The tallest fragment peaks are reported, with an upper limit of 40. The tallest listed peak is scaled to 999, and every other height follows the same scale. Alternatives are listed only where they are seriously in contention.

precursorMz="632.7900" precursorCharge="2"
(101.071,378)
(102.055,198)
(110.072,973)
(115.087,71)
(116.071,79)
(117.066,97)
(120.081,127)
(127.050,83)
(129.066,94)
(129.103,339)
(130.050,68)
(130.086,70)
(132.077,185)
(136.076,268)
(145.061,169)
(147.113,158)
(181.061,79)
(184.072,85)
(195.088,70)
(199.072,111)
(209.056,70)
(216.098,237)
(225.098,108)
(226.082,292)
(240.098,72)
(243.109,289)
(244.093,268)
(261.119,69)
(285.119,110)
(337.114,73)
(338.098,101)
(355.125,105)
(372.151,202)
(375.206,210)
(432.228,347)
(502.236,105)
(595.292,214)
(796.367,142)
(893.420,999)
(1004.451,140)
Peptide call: NQQ[Deamidated]PSNYGPMK
Confidence: 0.80
Runners-up: N[Deamidated]QQPSNYGPMK, 0.10; NQ[Deamidated]QPSNYGPMK, 0.05
These differ only in where the modification sits.
Species: Homo sapiens
Peak assignments (best match):
(101.071,378) "imm Q"
(102.055,198) "unassigned"
(110.072,973) "unassigned"
(115.087,71) "unassigned"
(116.071,79) "unassigned"
(117.066,97) "unassigned"
(120.081,127) "unassigned"
(127.050,83) "unassigned"
(129.066,94) "unassigned"
(129.103,339) "y1-H2O"
(130.050,68) "unassigned"
(130.086,70) "y1-NH3"
(132.077,185) "unassigned"
(136.076,268) "imm Y"
(145.061,169) "unassigned"
(147.113,158) "y1"
(181.061,79) "unassigned"
(184.072,85) "unassigned"
(195.088,70) "unassigned"
(199.072,111) "unassigned"
(209.056,70) "unassigned"
(216.098,237) "unassigned"
(225.098,108) "b2-H2O"
(226.082,292) "b2-NH3"
(240.098,72) "unassigned"
(243.109,289) "b2"
(244.093,268) "unassigned"
(261.119,69) "unassigned"
(285.119,110) "unassigned"
(337.114,73) "unassigned"
(338.098,101) "unassigned"
(355.125,105) "b3-NH3"
(372.151,202) "b3"
(375.206,210) "y3"
(432.228,347) "y4"
(502.236,105) "unassigned"
(595.292,214) "y5"
(796.367,142) "y7"
(893.420,999) "y8"
(1004.451,140) "y9-H2O"

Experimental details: Organism of origin: Homo sapiens. Sample details: strain: HEK293; material: cells; method: SILAC labelling; fraction: 01. The peptide ions were fragmented by HCD.